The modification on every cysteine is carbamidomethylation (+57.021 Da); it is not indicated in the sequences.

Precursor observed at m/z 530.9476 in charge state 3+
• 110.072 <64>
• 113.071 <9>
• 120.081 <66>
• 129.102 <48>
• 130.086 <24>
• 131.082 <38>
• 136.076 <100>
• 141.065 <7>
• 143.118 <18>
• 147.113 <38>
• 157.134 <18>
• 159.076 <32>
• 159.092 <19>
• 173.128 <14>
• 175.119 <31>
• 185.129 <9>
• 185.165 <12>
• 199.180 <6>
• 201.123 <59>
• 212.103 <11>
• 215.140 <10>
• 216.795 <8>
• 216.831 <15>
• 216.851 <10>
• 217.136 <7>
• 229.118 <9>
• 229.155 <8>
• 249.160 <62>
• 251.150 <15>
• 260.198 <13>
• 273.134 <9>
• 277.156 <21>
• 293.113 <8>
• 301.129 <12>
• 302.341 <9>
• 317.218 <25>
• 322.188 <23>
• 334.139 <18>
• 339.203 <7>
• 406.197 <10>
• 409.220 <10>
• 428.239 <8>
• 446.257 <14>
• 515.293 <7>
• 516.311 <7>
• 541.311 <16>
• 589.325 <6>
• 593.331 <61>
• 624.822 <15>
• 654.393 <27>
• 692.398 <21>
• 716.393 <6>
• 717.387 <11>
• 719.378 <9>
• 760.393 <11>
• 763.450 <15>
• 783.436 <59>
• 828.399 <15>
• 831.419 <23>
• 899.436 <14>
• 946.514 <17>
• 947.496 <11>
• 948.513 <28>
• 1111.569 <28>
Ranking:
* ASALHYGQAVFEGLK (confidence 0.99)
Modifications: none | Elemental formula: C73H111N19O21 | Monoisotopic mass: 1589.8202 Da | Precursor mass error: +0.5 ppm | Matched intensity: 58% | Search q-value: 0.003 | Neutral mass: 1589.821 Da | Specificity: one end was not made by the enzyme | Stretches of unproven order: A3-L4, G7-Q8
Peak annotations:
• 110.072 <64> imm. H
• 113.071 <9> unknown
• 120.081 <66> imm. F
• 129.102 <48> y1-18
• 130.086 <24> y1-17
• 131.082 <38> a2
• 136.076 <100> imm. Y
• 141.065 <7> b2-18
• 143.118 <18> unknown
• 147.113 <38> y1
• 157.134 <18> internal AL-28
• 159.076 <32> b2
• 159.092 <19> unknown
• 173.128 <14> unknown
• 175.119 <31> unknown
• 185.129 <9> internal AL
• 185.165 <12> unknown
• 199.180 <6> unknown
• 201.123 <59> unknown
• 212.103 <11> b3-18
• 215.140 <10> unknown
• 216.795 <8> unknown
• 216.831 <15> unknown
• 216.851 <10> unknown
• 217.136 <7> unknown
• 229.118 <9> unknown
• 229.155 <8> unknown
• 249.160 <62> unknown
• 251.150 <15> internal LH
• 260.198 <13> y2
• 273.134 <9> internal HY-28
• 277.156 <21> unknown
• 293.113 <8> unknown
• 301.129 <12> internal HY
• 302.341 <9> unknown
• 317.218 <25> y3
• 322.188 <23> internal ALH
• 334.139 <18> internal FEG
• 339.203 <7> unknown
• 406.197 <10> unknown
• 409.220 <10> internal SALH
• 428.239 <8> unknown
• 446.257 <14> y4
• 515.293 <7> unknown
• 516.311 <7> unknown
• 541.311 <16> unknown
• 589.325 <6> unknown
• 593.331 <61> y5
• 624.822 <15> y11^2+
• 654.393 <27> unknown
• 692.398 <21> y6
• 716.393 <6> unknown
• 717.387 <11> unknown
• 719.378 <9> unknown
• 760.393 <11> y14^2+
• 763.450 <15> unknown
• 783.436 <59> unknown
• 828.399 <15> b8
• 831.419 <23> unknown
• 899.436 <14> b9
• 946.514 <17> unknown
• 947.496 <11> unknown
• 948.513 <28> y9
• 1111.569 <28> y10

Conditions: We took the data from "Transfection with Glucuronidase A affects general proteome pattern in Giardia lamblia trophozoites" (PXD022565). Derived from Giardia duodenalis assemblage B. Conditions of this sample: strain: WBC6; material: trophozoites; genotype: wild type (untransfected); medium: modified TYI-S-33. The digesting enzyme was trypsin. Precursors were fragmented using HCD; instrument: Q Exactive HF.